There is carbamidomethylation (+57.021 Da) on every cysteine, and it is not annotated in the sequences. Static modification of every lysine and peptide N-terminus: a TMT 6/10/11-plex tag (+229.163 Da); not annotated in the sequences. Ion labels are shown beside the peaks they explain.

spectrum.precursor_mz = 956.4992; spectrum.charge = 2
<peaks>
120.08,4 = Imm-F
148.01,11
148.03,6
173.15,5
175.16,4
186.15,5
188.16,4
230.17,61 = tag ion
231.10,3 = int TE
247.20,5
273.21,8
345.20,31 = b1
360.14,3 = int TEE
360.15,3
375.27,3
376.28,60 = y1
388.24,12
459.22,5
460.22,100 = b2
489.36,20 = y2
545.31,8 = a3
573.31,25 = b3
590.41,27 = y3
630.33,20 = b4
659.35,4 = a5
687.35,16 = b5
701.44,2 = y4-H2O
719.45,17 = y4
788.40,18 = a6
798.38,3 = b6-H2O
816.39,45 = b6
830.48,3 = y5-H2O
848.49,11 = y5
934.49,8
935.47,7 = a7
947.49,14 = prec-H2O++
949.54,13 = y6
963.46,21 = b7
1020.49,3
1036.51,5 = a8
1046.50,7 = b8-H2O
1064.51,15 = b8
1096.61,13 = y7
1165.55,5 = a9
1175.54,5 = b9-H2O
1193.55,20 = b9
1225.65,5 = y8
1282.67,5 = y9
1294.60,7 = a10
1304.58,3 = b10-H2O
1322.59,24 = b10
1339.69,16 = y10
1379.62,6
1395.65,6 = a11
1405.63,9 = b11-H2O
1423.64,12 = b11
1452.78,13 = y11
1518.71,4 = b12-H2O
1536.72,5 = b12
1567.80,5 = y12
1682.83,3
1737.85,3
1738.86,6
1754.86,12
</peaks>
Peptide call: DDLGGEFTEETIK
Confidence: high, 99%
Formula: C78[13C]8H136N16[15N]2O30
Calculated monoisotopic mass: 1910.9879 Da
Precursor error: -2.1 ppm
Backbone bonds with an ion: 12 of 12
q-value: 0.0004
Organism: Mus musculus
Neutral mass: 1910.984 Da
Order not shown by the fragments: none

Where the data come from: Sample source (organism): Mus musculus. Conditions of this sample: strain: C57BL/6J; genotype: wild type. The peptides come from proteins digested with trypsin. Source instrument: Orbitrap Fusion Lumos.